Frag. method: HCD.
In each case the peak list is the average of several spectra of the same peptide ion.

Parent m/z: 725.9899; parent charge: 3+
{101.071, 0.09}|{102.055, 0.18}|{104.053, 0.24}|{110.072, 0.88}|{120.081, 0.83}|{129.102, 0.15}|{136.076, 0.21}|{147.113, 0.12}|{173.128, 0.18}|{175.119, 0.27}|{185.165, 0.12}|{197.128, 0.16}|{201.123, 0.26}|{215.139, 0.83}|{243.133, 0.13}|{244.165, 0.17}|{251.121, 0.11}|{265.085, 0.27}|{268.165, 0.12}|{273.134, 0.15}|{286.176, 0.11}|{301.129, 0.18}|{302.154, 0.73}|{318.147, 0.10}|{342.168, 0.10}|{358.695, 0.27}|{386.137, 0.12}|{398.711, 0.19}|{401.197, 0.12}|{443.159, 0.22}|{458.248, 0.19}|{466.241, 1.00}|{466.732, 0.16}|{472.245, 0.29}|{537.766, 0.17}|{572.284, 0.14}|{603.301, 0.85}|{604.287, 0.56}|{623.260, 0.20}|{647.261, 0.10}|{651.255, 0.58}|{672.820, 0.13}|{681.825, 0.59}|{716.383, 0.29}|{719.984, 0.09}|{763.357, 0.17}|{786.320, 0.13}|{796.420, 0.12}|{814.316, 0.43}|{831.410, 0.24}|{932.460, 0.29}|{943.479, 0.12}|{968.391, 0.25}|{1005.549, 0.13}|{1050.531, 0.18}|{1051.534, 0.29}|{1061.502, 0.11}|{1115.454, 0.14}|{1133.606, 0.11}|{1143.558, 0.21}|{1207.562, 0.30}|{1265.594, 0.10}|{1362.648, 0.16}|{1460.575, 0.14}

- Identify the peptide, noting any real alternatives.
  C[Pyro-carbamidomethyl]EIGAHYPGFETDIHGAYR
Confidence: very strong
Other candidates: none

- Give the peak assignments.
  y1+ = 175.119, y4+ = 466.241, y5+ = 603.301, y5++ = 302.154, y6+ = 716.383, y6++ = 358.695, y7+ = 831.410, y8+ = 932.460, y8++ = 466.732, y9+ = 1061.502, y11+ = 1265.594, y12+ = 1362.648, y12++ = 681.825, y13++ = 763.357, b3+ = 386.137, b4+ = 443.159, b6+ = 651.255, b7+ = 814.316, b9+ = 968.391, b10+ = 1115.454, b13+ = 1460.575, y12-H2O++ = 672.820, a6+ = 623.260, a7+ = 786.320, prec-H2O+++ = 719.984, int. EI-CO = 215.139, int. EI = 243.133, int. HY-CO = 273.134, int. HY = 301.129, int. YPG = 318.147, int. PGFETD = 647.261, E immonium = 102.055, H immonium = 110.072, F immonium = 120.081, Y immonium = 136.076

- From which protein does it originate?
  Inducible lysine decarboxylase (cadA, P0A9H3), residues 680 to 698.

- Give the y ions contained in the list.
  y1, y4, y5, y6, y7, y8, y9, y11, y12 and y13.

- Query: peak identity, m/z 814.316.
  The signal at m/z 814.316 is annotated b7+: the first 7 residues (CEIGAHY), charge 1+.

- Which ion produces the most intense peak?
  The peak at m/z 466.241 is assigned to y4+, which represents the last 4 residues (GAYR), charge 1+.